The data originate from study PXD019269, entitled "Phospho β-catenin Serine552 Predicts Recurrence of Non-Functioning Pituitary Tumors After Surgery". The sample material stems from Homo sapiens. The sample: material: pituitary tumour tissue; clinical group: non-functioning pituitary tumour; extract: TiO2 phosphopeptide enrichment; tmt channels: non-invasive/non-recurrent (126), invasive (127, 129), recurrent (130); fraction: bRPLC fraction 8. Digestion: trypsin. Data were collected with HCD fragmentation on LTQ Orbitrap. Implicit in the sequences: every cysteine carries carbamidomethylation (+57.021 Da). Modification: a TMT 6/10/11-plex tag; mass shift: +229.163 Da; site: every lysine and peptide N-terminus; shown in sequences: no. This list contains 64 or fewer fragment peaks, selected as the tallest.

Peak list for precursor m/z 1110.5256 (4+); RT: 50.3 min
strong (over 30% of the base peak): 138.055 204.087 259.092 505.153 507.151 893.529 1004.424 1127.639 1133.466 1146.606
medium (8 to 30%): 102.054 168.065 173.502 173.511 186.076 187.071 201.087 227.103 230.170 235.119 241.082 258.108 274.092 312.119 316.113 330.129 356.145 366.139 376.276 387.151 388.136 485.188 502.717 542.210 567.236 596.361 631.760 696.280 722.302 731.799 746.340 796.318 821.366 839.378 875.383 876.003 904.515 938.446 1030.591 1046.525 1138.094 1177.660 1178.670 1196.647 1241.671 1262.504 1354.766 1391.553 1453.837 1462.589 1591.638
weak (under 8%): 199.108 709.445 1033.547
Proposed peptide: EEEEEEEEEAEAGEEAVPEEEGPTVVLNPHPSLGYK
Chance of being right: 0.99
Modifications: only the fixed ones
Calculated monoisotopic mass: 4438.0753 Da
Error: -0.5 ppm
Matched intensity: 61%
Cleavages seen: 19 of 35
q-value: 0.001
Protein match: Chromogranin-A (CHGA, P10645)
Residues: 228-263
Observed mass: 4438.073 Da
Residues whose order the peaks leave open: E1-E4, A12-V17, P18-E21, P23-V25, L27-N28, P31-S32, G34-Y35
What each peak is: 102.05 (immonium E), 187.07 (int(GE)), 199.11 (int(PT)), 201.09 (int(EA)), 227.10 (int(PE)), 230.17 (whole tag), 235.12 (int(PH)), 241.08 (int(EE-H2O)), 258.11 (int(EAG)), 259.09 (int(EE)), 312.12 (int(EEA-H2O)), 316.11 (int(GEE)), 330.13 (int(EEA)), 356.15 (int(PEE)), 376.28 (y1), 387.15 (int(EAGE)), 388.14 (int(EEE)), 485.19 (int(PEEE)), 542.21 (int(PEEEG)), 596.36 (y3), 709.45 (y4), 746.34 (b4), 875.38 (b5), 876.00 (y14++), 893.53 (y6), 904.52 (y15++), 1004.42 (b6), 1030.59 (y7), 1127.64 (y8), 1133.47 (b7), 1138.09 (y19-NH3++), 1146.61 (y19++), 1262.50 (b8), 1354.77 (y10), 1391.55 (b9), 1453.84 (y11), 1462.59 (b10), 1591.64 (b11)